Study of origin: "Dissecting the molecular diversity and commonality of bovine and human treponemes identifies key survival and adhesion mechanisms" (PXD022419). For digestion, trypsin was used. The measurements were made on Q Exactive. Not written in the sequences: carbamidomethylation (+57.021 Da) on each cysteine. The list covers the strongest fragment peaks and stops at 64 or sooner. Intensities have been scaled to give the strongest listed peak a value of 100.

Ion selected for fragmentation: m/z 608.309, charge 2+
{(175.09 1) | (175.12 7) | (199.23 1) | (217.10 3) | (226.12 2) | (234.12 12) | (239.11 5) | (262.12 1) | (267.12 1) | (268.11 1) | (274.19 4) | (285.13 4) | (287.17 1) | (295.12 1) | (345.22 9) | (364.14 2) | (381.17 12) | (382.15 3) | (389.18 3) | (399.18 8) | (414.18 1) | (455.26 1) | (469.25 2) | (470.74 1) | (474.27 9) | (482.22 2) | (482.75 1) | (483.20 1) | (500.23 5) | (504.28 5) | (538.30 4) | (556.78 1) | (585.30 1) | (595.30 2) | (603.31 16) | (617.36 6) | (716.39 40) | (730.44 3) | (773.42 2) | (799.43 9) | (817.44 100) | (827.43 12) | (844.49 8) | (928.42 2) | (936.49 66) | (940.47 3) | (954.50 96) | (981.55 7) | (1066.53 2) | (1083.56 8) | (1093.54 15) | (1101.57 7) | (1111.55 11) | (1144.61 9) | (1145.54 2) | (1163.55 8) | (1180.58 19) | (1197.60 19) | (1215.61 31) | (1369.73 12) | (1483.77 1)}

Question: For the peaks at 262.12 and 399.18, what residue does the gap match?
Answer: Delta = 137.06; match: histidine (H) (residue mass 137.06).

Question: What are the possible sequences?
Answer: NFHTIEEGIR
Estimated probability: 0.99

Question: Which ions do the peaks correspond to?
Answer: 175.12 (y1), 234.12 (a2), 239.11 (internal-HT), 262.12 (b2), 285.13 (internal-FH), 345.22 (y3), 381.17 (b3-18), 382.15 (b3-17), 399.18 (b3), 474.27 (y4), 482.22 (b4-18), 483.20 (b4-17), 500.23 (b4), 585.30 (y5-18), 595.30 (b5-18), 603.31 (y5), 716.39 (y6), 799.43 (y7-18), 817.44 (y7), 928.42 (b8), 936.49 (y8-18), 954.50 (y8), 1083.56 (y9-18), 1101.57 (y9), 1215.61 (parent)
Further peaks fit a co-eluting peptide: KGTPATM(+15.99)QNNPQYHNIITEVR, charge 4, m/z 607.81; its peaks: 274.19 (y2), 287.17 (b3), 455.26 (b5), 504.28 (y4), 617.36 (y5), 730.44 (y6), 844.49 (y7), 981.55 (y8), 1144.61 (y9), 1369.73 (y11), 1483.77 (y12)